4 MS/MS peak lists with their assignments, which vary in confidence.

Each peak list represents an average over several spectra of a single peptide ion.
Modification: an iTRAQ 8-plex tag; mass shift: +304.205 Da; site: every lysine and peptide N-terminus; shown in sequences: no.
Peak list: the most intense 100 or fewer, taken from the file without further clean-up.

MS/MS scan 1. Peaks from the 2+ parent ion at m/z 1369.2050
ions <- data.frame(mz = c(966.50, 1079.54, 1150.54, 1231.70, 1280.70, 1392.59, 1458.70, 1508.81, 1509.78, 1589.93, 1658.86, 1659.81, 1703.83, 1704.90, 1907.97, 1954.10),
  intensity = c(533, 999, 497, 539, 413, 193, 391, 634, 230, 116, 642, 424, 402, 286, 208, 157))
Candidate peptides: {"QAFDEAIAELDTLGEESYK": "90%"}
Peak assignments:
| m/z | ion |
|---|---|
| 1079.54 | b7 |
| 1658.86 | y12 |
| 966.50 | b6 |
| 1150.54 | b8 |
| 1659.81 | y12 iso1 |
| 1703.83 | b13-H2O |
| 1458.70 | y10 |
| 1704.90 | b13-H2O iso1 |
| 1907.97 | b15 |
| 1392.59 | b10 |
| 1954.10 | y15-H2O |

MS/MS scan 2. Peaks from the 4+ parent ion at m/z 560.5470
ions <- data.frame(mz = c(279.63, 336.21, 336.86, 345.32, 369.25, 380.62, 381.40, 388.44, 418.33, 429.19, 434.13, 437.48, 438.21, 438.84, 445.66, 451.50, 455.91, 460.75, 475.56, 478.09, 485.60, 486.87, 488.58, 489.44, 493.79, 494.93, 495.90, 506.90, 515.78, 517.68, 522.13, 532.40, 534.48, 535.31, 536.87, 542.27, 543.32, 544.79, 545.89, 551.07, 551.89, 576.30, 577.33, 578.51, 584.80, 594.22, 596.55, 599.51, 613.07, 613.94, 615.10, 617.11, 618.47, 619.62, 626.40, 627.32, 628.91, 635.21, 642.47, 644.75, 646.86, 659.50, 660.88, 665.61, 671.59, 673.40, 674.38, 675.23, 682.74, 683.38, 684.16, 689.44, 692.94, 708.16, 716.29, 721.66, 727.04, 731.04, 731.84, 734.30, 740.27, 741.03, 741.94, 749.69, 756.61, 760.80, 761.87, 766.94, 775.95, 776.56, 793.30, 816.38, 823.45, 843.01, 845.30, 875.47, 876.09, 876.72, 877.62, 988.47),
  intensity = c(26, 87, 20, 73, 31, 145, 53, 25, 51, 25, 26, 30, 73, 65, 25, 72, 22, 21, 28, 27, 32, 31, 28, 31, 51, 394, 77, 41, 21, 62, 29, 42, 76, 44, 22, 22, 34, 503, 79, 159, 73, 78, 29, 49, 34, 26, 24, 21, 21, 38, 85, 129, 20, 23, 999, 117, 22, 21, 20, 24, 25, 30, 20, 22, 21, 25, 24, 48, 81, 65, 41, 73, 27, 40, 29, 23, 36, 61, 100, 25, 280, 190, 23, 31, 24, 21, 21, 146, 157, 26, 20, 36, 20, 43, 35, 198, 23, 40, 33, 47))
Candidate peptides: {"LASLADLYVN[Deamidated]DAFGTAHR": "99%"}
Peak assignments:
| m/z | ion |
|---|---|
| 626.40 | y11^2 |
| 544.79 | y10^2 |
| 494.93 | y9^2 or b7^2 |
| 740.27 | y13^2 |
| 875.47 | b6 |
| 775.95 | y14^2 |
| 766.94 | y14-H2O^2 |
| 380.62 | y7^2 or b5^2 |
| 617.11 | b9-H2O^2 or y11-H2O^2 |
| 682.74 | y12^2 |
| 576.30 | b3 |
| 689.44 | b4 |
| 418.33 | b1 |
| 988.47 | b7 |
| 577.33 | b3 iso1 |

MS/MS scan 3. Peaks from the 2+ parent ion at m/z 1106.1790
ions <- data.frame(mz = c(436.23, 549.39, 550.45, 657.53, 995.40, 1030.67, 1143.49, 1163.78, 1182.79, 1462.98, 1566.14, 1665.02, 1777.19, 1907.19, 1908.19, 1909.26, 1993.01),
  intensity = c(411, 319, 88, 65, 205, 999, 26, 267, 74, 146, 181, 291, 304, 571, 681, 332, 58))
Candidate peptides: {"MIVTKPLYVALAQR": "90%"}
Protein: Polyadenylate-binding protein 8 (PAB8, Q9FXA2)
Location: 391-404
Protein's organism: Arabidopsis thaliana
Peak assignments:
| m/z | ion |
|---|---|
| 1030.67 | y9 |
| 436.23 | b1 |
| 549.39 | b2 |
| 1163.78 | b5-H2O |
| 1462.98 | y10 |
| 550.45 | b2 iso1 |
| 657.53 | y6 |

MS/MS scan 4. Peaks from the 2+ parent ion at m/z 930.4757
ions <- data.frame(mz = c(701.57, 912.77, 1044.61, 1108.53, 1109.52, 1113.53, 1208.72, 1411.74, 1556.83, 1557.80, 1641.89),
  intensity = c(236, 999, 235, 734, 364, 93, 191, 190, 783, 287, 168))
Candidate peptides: {"GSGFVAFSTPEEATR": "60%"}
Peak assignments:
| m/z | ion |
|---|---|
| 1556.83 | a13 |
| 1108.53 | y10 |
| 1109.52 | y10 iso1 |
| 1411.74 | y13 |

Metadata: organism=Arabidopsis thaliana. Fragmentation was carried out by CID. The fragment scans are low resolution (about ±0.5 m/z).